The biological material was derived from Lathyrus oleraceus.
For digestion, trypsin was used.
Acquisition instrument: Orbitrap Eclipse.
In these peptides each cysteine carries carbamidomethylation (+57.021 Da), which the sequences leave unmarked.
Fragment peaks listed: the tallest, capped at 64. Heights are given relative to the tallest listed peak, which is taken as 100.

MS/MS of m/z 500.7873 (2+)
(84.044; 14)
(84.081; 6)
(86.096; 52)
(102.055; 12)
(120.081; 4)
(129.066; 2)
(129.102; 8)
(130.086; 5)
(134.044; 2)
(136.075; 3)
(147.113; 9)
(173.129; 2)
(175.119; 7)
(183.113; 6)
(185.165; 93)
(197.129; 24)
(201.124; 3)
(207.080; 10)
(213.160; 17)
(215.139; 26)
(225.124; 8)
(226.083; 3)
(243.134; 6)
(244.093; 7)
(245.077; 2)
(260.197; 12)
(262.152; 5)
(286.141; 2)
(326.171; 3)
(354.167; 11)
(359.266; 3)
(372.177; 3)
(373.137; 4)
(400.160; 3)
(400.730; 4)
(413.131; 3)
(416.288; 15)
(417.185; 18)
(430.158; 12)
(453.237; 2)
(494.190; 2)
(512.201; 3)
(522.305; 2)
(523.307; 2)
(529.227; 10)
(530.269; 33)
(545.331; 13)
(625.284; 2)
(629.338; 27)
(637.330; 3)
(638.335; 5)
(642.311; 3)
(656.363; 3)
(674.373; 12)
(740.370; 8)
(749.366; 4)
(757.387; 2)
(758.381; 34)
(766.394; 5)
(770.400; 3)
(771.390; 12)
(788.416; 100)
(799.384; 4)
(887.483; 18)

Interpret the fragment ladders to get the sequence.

Precursor (2+) at m/z 500.7873: neutral mass 999.560 Da.

y ions read from the C-terminal end; the starting point is water plus a proton (19.018):
y1 147.113: +128.095 = K
y2 260.197: +113.084 = L/I
y3 359.266: +99.069 = V
y4 416.288: +57.022 = G
y5 545.331: +129.043 = E
y6 674.373: +129.042 = E
y7 788.416: +114.043 = N
y8 887.483: +99.067 = V
End of the y ladder to MH+: 113.08 = L/I

b series read N-terminus first; origin at a proton (1.007):
b2 213.160: +212.153 = a gap that could be L/I + V
b 642.311: +429.151 = a gap, not read here
Difference between MH+ less water and the last b ion: 340.25 = a gap, not read here

Peptide match LVNEEGVLK; calc. mass 999.560 Da. The ladders do not distinguish L from I.

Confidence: 99%
Peak assignments: y(1) (147.113) | y(2) (260.197) | y(3) (359.266) | y(4) (416.288) | y(5) (545.331) | y(6) (674.373) | y(7) (788.416) | y(8) (887.483) | b(2) (213.160) | b(6) (642.311) | y(1)-H2O (129.102) | y(1)-NH3 (130.086) | y(6)-H2O (656.363) | y(7)-H2O (770.400) | y(7)-NH3 (771.390) | b(6)-NH3 (625.284) | a(2) (185.165) | NE-H2O internal (226.083) | NE internal (244.093) | EGV internal (286.141) | NEE internal (373.137) | NEEG internal (430.158) | imm(E-H2O) (84.044) | imm(K-NH3) (84.081) | imm(L/I) (86.096) | imm(E) (102.055)